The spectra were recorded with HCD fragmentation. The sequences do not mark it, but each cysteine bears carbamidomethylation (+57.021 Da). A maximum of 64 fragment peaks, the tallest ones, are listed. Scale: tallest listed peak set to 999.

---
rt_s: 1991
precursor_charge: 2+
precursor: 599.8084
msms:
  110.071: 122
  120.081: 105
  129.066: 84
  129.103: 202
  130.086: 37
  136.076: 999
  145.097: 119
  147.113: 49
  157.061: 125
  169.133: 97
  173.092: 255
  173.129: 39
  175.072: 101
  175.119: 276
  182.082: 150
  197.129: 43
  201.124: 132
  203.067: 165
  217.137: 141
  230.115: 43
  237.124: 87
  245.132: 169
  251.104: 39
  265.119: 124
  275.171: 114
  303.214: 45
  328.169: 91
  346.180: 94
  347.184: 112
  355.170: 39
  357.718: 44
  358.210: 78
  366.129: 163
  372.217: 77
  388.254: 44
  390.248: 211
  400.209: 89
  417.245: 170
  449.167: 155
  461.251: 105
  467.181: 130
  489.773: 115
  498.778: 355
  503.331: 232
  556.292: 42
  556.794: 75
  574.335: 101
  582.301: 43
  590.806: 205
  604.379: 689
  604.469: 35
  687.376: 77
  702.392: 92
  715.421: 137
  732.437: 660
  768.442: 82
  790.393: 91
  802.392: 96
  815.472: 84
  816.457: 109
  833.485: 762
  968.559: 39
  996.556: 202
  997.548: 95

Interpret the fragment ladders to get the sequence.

Precursor at m/z 599.8084 and 2+, hence neutral mass 1197.602 Da.

y ladder from the C-terminus, baseline water + proton = 19.018:
y1 175.119: +156.101 = R
y2 303.214: +128.095 = K
y3 390.248: +87.034 = S
y4 503.331: +113.083 = L/I
y5 604.379: +101.048 = T
y6 732.437: +128.058 = Q
y7 833.485: +101.048 = T
y8 996.556: +163.071 = Y
Spacing between the final y ion and MH+: 202.05 = a gap consistent with D + S

Beginning at a proton (1.007), read the b ions from the N-terminus:
b2 203.067: +202.060 = a gap consistent with A + M, or D + S
b3 366.129: +163.062 = Y
b4 467.181: +101.052 = T

The steps fix <gap 202.060>YTQTLSKR, where a mass stands for residues that they leave open. I and L are not distinguished.

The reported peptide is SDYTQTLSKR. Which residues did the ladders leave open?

202.060: SD, 202.059 by calculation
Whole peptide: calculated 1197.599 Da, measured 1197.602.

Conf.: secure
What each peak is:
Y immonium	136.08
internal LS-CO	173.13
a2	175.07
y1	175.12
internal LS	201.12
b2	203.07
internal TQ	230.12
internal YT-CO	237.12
internal YT	265.12
y2	303.21
y6-H2O++	357.72
y6-NH3++	358.21
b3	366.13
y3	390.25
y7++	417.25
b4-H2O	449.17
b4	467.18
y8-H2O++	489.77
y8++	498.78
y4	503.33
y9++	556.29
precursor-H2O++	590.81
y5	604.38
y6	732.44
y7-H2O	815.47
y7-NH3	816.46
y7	833.49
y8	996.56